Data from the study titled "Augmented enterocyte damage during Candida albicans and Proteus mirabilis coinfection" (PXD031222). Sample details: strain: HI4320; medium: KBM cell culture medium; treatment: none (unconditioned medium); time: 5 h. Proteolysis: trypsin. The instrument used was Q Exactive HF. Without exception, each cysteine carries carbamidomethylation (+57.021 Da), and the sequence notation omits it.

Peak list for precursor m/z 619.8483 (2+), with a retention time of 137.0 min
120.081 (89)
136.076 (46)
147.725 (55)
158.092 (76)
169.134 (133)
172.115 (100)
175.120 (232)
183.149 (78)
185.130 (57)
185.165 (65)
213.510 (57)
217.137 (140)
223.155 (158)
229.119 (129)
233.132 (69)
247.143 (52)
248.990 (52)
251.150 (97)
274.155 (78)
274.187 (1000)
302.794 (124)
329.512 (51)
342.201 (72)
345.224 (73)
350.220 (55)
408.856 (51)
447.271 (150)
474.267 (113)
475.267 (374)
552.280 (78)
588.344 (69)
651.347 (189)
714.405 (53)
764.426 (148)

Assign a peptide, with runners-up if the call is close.
* [Gln->pyro-Glu]-QLIHLVYDVR [99%]

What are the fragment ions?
[(136.076, "Y immonium"), (158.092, "y1-NH3"), (175.120, "y1"), (223.155, "internal IH-CO"), (251.150, "internal IH"), (274.187, "y2"), (350.220, "internal HLV"), (447.271, "a4"), (475.267, "b4"), (552.280, "y4"), (588.344, "b5"), (651.347, "y5"), (764.426, "y6")]

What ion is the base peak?
The ion at m/z 274.187 is y2, corresponding to the last 2 residues (VR), charge 1+.

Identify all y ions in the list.
y1, y2, y4, y5 and y6.